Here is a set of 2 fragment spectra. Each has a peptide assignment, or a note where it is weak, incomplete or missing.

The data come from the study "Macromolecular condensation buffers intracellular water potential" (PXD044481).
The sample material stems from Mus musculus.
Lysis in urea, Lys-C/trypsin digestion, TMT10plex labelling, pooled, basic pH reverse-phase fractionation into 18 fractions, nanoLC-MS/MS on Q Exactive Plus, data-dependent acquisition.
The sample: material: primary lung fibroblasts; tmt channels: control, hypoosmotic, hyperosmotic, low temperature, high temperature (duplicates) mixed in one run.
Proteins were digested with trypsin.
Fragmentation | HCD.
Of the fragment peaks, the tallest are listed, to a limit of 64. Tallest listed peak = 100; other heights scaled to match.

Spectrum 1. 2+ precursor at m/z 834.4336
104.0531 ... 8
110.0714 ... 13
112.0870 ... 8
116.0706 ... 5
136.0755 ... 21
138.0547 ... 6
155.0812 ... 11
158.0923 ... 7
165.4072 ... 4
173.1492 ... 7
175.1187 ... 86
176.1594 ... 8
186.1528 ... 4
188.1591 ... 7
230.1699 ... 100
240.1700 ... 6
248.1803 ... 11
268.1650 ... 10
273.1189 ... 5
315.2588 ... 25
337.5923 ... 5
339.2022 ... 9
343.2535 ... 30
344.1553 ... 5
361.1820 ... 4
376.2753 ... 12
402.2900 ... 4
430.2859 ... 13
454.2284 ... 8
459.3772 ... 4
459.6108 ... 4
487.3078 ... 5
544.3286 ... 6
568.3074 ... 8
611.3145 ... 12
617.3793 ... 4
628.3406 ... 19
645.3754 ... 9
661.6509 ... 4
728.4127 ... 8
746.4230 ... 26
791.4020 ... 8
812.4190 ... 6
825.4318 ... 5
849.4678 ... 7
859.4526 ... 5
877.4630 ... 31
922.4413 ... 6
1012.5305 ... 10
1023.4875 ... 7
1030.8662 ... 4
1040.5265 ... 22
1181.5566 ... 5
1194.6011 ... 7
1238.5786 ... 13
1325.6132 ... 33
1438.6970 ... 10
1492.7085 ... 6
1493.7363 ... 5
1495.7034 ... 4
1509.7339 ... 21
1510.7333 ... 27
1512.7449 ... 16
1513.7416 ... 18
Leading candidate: [TMT6plex]-LSGGTTMYPGIADR 0.50; or [TMT6plex]-LSGGTTMYPGLADR 0.50
Mass alone cannot separate the I and L versions.
Peak assignments (first sequence): 104.0531 = immonium M; 112.0870 = immonium R-NH3; 136.0755 = immonium Y; 155.0812 = PG internal; 158.0923 = y1-NH3; 175.1187 = y1; 230.1699 = tag ion; 268.1650 = PGI internal; 273.1189 = y2-NH3; 315.2588 = a1; 339.2022 = PGIA internal; 343.2535 = b1; 344.1553 = y3-NH3; 361.1820 = y3; 402.2900 = a2; 430.2859 = b2; 454.2284 = PGIAD internal; 487.3078 = b3; 544.3286 = b4; 611.3145 = y6-NH3; 617.3793 = a5; 628.3406 = y6; 645.3754 = b5; 728.4127 = b6-H2O; 746.4230 = b6; 791.4020 = y7; 825.4318 = parent-H2O++; 849.4678 = a7; 859.4526 = b7-H2O; 877.4630 = b7; 922.4413 = y8; 1012.5305 = a8; 1023.4875 = y9; 1040.5265 = b8; 1181.5566 = y11; 1194.6011 = b10; 1238.5786 = y12; 1325.6132 = y13; 1493.7363 = b13

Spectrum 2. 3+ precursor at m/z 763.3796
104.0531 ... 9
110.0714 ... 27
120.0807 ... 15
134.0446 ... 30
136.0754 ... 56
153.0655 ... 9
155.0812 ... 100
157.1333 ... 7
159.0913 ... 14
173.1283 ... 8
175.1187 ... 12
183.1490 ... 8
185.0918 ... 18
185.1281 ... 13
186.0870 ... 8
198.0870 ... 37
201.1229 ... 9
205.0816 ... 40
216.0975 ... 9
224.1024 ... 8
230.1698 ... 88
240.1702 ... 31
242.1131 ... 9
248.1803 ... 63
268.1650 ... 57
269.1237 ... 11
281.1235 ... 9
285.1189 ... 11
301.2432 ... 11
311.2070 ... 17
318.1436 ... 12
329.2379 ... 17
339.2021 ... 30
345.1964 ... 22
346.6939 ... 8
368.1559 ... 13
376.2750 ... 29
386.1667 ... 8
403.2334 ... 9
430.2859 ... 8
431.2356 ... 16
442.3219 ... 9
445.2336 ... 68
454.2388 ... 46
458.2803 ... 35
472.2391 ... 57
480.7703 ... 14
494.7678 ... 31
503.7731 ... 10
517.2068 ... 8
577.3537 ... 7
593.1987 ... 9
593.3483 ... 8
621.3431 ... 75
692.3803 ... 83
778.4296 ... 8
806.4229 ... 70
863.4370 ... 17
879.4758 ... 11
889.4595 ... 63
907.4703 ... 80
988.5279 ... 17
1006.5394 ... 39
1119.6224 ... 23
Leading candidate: [TMT6plex]-DLYANTVLSGGTTMYPGIAD 0.50; or [TMT6plex]-DLYANTVLSGGTTMYPGLAD 0.50
Mass alone cannot separate the I and L versions.
Peak assignments (first sequence): 104.0531 = immonium M; 134.0446 = y1; 136.0754 = immonium Y; 155.0812 = PG internal; 157.1333 = IA-CO internal; 173.1283 = TV-CO internal; 185.1281 = IA internal; 186.0870 = AN internal; 198.0870 = NT-H2O internal; 201.1229 = TV internal; 205.0816 = y2; 216.0975 = NT internal; 230.1698 = tag ion; 268.1650 = PGI internal; 318.1436 = YPG internal; 339.2021 = PGIA internal; 345.1964 = b1; 430.2859 = a2; 458.2803 = b2; 472.2391 = y5; 593.3483 = a3; 621.3431 = b3; 692.3803 = b4; 778.4296 = a5; 806.4229 = b5; 879.4758 = a6; 889.4595 = b6-H2O; 907.4703 = b6; 988.5279 = b7-H2O; 1006.5394 = b7; 1119.6224 = b8